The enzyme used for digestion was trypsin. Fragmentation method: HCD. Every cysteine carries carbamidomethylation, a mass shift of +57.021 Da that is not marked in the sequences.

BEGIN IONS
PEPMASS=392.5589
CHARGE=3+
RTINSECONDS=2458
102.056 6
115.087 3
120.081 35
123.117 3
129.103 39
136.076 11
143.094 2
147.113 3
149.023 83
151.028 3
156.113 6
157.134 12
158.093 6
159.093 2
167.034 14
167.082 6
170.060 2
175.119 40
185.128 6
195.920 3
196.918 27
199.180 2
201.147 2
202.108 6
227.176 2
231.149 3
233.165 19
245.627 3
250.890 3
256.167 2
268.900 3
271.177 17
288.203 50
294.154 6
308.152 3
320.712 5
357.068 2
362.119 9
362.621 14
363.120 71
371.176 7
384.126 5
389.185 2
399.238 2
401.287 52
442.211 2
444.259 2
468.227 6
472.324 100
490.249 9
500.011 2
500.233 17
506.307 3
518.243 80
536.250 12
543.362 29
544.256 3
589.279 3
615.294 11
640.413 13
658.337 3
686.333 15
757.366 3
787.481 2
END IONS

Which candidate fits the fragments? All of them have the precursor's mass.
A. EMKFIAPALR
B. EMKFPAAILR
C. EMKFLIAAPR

The answer is B.

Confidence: very strong
What each peak is:
102.06,a1+
120.08,F immonium
157.13,int(AI-CO)
158.09,y1-NH3+
175.12,y1+
185.13,int(AI)
199.18,int(IL-CO)
201.15,y3++
227.18,int(IL)
256.17,int(AAI)
271.18,y2-NH3+
288.20,y2+
308.15,b5-H2O++
320.71,y6++
371.18,b3-H2O+
389.19,b3+
401.29,y3+
444.26,int(KFPA)
472.32,y4+
518.24,b4-H2O+
536.25,b4+
543.36,y5+
615.29,b5-H2O+
640.41,y6+
686.33,b6-H2O+
757.37,b7-H2O+
787.48,y7+